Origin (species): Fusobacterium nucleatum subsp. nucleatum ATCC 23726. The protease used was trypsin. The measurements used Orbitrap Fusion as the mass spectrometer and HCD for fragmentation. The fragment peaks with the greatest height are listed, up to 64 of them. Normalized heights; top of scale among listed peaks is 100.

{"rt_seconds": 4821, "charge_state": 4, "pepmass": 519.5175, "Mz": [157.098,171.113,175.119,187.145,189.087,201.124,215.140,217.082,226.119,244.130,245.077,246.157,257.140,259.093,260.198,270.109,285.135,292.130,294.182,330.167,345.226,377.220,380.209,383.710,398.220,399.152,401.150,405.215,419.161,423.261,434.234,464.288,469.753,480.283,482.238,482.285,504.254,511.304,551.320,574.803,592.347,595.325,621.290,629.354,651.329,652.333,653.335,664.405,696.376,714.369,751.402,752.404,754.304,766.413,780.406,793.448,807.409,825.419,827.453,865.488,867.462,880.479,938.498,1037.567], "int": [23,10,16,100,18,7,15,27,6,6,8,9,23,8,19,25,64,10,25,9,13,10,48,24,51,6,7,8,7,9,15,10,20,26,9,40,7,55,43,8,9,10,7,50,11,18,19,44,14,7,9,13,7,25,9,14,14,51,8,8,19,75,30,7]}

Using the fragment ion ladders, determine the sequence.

The precursor, m/z 519.5175 with charge state 4+, has neutral mass 2074.041 Da.

y ladder as read from the C-terminus, with water plus a proton (19.018) as the base:
y1 175.119: +156.101 = R
y2 246.157: +71.038 = A
y3 345.226: +99.069 = V
y4 482.285: +137.059 = H
y5 629.354: +147.069 = F
y6 766.413: +137.059 = H
y7 867.462: +101.049 = T
y8 938.498: +71.036 = A
y9 1037.567: +99.069 = V
MH+ exceeds the last y ion by 1037.48, corresponding to residues left unassigned

Take a proton (1.007) as the start and read the b series from the N-terminus:
b2 285.135: +284.128 = possibly F + H
b3 398.220: +113.085 = L/I
b4 511.304: +113.084 = L/I
b? 780.406: +269.102 = residues left unassigned

Across the two ladders, b 780.406 to the complement of y 1037.567: 258.08 = a mass that would fit E + E

Sequence with mass gaps: [284.128 Da]LL[269.102 Da][258.08 Da]VATHFHVAR. Leu and Ile weigh the same, so both are written L.

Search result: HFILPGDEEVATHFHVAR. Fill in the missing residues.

HF weighs 284.127, for the gap of 284.128.
PGD weighs 269.101, for the gap of 269.102.
EE weighs 258.085, for the gap of 258.08.
The whole peptide comes to 2074.038 Da, against 2074.041 measured.

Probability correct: 0.99
Interpreted peaks:
175.119 y1
246.157 y2
257.140 a2
270.109 internal-PGD
285.135 b2
345.226 y3
380.209 b3-H2O
383.710 y6++
398.220 b3
399.152 internal-PGDE
434.234 y7++
469.753 y8++
482.285 y4
511.304 b4
574.803 y10-H2O++
629.354 y5
766.413 y6
780.406 b7
867.462 y7
938.498 y8
1037.567 y9